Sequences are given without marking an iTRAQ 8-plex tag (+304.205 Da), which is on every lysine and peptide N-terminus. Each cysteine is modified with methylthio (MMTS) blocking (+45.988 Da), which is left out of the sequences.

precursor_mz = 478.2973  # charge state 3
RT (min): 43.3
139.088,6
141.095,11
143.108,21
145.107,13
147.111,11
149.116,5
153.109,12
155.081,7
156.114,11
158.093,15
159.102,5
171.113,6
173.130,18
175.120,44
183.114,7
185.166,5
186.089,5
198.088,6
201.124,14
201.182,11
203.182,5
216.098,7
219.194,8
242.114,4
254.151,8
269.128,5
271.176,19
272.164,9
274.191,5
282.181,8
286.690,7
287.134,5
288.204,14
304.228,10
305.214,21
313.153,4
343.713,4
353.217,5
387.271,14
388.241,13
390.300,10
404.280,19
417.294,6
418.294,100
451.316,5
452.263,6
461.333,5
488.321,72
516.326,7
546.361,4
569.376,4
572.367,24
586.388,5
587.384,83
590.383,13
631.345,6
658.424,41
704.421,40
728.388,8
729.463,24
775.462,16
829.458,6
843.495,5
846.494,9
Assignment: LATNAAVTVLR
Reliability: very strong
Mods: only the fixed ones
Elemental formula: C56[13C]7H113N18[15N]O18
Matched intensity: 70%
Bond coverage: 9 of 10
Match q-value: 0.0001
Source protein: T-complex protein 1 subunit theta (CCT8, P50990)
Observed mass: 1431.870 Da
Order not fixed by the main ion series: A2-T3
Interpreted peaks:
y1-NH3	158.093
int. AV	171.113
int. VT-CO	173.130
y1	175.120
int. VT-H2O	183.114
int. NA	186.089
int. TN-H2O	198.088
int. VT	201.124
int. TN	216.098
y2-NH3	271.176
int. ATN	287.134
y2	288.204
tag ion	305.214
y3	387.271
a1	390.300
b1	418.294
a2	461.333
y4	488.321
y5-H2O	569.376
b3-H2O	572.367
y5	587.384
b3	590.383
y6	658.424
b4	704.421
y7	729.463
b5	775.462
b6-NH3	829.458
y8	843.495
b6	846.494

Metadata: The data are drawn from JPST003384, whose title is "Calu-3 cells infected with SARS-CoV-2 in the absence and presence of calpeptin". Taxonomy: Homo sapiens. Conditions of this sample: strain: Calu-3; material: cells. Digestion was done with trypsin. The data come from TripleTOF 5600.